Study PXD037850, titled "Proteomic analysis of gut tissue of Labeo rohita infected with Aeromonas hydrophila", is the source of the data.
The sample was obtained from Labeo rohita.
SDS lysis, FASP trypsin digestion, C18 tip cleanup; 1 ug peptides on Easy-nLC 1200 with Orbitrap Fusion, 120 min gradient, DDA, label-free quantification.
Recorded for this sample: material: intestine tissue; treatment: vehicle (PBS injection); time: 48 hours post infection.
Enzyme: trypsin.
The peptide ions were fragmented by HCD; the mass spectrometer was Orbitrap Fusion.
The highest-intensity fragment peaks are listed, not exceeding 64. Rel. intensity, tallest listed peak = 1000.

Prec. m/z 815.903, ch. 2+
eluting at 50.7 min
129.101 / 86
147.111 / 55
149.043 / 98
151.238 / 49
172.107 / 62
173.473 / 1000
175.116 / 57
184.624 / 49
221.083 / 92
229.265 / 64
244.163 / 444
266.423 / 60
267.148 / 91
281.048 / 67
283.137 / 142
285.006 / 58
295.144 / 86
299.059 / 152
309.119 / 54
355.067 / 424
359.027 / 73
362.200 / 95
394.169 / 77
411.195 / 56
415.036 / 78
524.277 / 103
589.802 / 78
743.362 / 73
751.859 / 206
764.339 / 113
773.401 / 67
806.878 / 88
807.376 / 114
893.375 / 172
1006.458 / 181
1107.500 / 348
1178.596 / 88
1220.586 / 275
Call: AGPGQLTLEAESDSGAK
Probability correct: 0.99
Not ruled out: n/a
Mods: none; Elemental formula: C67H111N19O28; Monoisotopic mass: 1629.7846 Da; Share of listed intensity explained: 39%; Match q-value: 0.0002; Precursor neutral mass: 1629.791 Da; Stretches of unproven order: A1-G2, P3-G4, A10-D13, S14-A16
Matched peaks:
* 147.111 = y(1)
* 362.200 = y(4)
* 764.339 = y(8)
* 893.375 = y(9)
* 1006.458 = y(10)
* 1107.500 = y(11)
* 1220.586 = y(12)
* 751.859 = y(15)²⁺
* 283.137 = b(4)
* 411.195 = b(5)
* 524.277 = b(6)
* 129.101 = y(1)-H2O
* 394.169 = b(5)-NH3
* 806.878 = parent-H2O²⁺
* 807.376 = parent-NH3²⁺